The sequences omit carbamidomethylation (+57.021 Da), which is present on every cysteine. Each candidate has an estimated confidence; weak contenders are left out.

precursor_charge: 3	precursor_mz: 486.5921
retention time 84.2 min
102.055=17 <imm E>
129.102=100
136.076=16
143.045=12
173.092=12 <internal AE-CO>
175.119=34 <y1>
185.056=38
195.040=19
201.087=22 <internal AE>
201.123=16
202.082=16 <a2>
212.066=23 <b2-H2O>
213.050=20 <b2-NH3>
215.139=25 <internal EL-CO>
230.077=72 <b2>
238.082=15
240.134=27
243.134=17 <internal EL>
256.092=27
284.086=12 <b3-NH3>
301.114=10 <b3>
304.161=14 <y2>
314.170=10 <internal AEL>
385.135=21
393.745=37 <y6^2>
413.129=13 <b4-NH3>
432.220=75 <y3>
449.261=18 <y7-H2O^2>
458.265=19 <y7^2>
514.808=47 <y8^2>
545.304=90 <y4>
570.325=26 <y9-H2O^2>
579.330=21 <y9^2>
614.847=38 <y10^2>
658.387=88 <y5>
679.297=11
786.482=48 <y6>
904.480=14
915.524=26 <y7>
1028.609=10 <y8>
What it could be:
1. DNAELEKLIQER (0.99)
Modified residues: none | Theoretical neutral mass: 1456.7522 Da | Share of listed intensity explained: 73% | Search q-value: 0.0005 | Stretches of unproven order: D1-N2

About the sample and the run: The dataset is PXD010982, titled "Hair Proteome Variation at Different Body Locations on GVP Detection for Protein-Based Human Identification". Species sampled: Homo sapiens. Sample details: material: hair. Enzymatic digestion was performed using trypsin. For these measurements the instrument was Q Exactive and fragmentation was done by HCD.